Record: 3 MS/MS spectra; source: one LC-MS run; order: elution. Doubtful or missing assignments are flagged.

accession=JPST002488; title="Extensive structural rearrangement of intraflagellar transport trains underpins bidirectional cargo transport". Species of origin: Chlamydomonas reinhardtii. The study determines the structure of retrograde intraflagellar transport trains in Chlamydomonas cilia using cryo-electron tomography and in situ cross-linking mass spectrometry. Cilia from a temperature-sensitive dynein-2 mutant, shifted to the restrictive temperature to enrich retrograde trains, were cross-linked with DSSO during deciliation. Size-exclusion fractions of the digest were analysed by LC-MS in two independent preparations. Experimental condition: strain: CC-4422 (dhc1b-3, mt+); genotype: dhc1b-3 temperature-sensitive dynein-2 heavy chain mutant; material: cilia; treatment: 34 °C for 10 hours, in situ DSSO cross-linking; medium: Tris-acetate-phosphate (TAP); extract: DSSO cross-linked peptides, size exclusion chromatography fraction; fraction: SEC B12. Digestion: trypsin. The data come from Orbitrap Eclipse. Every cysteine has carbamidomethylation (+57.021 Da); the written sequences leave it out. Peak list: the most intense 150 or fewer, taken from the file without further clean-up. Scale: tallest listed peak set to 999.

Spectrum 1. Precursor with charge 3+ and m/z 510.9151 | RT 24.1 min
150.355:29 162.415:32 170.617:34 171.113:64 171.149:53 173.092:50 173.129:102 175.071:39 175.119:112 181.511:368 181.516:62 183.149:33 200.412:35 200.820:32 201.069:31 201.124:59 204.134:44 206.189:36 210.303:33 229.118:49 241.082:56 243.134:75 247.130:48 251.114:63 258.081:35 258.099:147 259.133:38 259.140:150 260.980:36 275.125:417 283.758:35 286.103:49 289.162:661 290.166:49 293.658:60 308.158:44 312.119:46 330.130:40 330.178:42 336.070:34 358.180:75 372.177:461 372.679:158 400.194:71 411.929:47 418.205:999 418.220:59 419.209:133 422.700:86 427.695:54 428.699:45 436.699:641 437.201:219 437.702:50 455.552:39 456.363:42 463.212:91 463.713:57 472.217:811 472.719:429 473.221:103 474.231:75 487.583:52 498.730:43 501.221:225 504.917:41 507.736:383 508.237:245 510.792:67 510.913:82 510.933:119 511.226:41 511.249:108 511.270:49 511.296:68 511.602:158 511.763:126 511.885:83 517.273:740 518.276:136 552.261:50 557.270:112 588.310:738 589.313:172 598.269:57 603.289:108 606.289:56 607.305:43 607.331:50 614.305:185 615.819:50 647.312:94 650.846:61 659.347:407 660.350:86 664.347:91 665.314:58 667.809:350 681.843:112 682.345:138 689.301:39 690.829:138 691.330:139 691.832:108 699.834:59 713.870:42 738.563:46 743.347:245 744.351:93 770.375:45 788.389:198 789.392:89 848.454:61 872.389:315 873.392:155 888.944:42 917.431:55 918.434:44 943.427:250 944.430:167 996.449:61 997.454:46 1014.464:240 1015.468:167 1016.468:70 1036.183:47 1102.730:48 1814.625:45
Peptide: TAGMRPEELENAGR
Confidence in the match: likely, 80%
Close rivals: something unlisted (long shot, 20%)
Explained peaks: 175.119 = y1, 659.347 = y6, 330.178 = y6++, 788.389 = y7, 917.431 = y8, 507.736 = y9++, 173.092 = b2, 259.133 = b5++, 614.305 = b6, 743.347 = b7, 372.177 = b7++, 872.389 = b8, 436.699 = b8++, 400.194 = y4-NH3, 770.375 = y7-H2O, 427.695 = b8-H2O++, 504.917 = parent-H2O+++, 510.913 = parent+++, 501.221 = int. EELE, 598.269 = int. PEELE, 372.679 = b7++ iso1, 437.201 = b8++ iso1, 437.702 = b8++ iso2, 508.237 = y9++ iso1, 511.249 = parent+++ iso1, 660.350 = y6 iso1, 744.351 = b7 iso1, 789.392 = y7 iso1, 873.392 = b8 iso1, 918.434 = y8 iso1

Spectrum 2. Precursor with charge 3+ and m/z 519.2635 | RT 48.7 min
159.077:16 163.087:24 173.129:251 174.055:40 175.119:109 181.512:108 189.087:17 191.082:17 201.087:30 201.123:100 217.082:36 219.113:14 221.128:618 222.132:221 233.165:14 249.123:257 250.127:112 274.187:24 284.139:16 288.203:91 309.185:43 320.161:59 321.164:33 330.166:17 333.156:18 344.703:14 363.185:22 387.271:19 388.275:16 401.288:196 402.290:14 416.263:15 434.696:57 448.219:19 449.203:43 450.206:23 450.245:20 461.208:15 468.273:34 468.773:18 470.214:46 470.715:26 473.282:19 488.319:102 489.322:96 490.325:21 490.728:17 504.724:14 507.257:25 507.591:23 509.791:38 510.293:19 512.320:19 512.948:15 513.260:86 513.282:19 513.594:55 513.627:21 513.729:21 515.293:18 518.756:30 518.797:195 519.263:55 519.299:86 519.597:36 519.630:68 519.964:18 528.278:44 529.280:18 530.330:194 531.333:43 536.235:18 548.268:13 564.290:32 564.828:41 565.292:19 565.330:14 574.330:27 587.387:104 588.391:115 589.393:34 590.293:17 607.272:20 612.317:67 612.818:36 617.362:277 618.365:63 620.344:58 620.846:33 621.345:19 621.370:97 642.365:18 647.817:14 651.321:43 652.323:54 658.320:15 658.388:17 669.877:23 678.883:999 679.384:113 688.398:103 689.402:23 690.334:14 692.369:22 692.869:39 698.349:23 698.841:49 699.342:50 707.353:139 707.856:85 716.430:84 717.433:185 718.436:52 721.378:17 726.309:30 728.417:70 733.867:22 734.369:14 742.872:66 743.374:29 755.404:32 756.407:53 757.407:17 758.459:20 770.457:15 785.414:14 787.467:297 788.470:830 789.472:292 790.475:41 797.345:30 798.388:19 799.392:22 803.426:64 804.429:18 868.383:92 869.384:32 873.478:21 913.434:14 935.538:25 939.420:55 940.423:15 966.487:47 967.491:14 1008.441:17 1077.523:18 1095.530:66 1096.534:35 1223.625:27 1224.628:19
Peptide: no reliable match

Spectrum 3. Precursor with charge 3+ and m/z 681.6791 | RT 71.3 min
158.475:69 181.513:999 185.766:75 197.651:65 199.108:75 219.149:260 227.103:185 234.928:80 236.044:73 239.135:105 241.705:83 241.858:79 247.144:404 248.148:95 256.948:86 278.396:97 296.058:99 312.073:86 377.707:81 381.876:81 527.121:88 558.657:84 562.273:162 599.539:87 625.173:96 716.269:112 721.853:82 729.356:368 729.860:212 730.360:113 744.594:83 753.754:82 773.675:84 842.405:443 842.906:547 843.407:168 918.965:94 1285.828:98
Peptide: VFIPEPTWSNHFNIWR
Confidence in the match: toss-up, 60%
Close rivals: something unlisted (toss-up, 40%)
Explained peaks: 729.356 = y11++, 842.405 = y13++, 247.144 = b2, 219.149 = a2, 248.148 = b2 iso1, 729.860 = y11++ iso1, 730.360 = y11++ iso2, 842.906 = y13++ iso1, 843.407 = y13++ iso2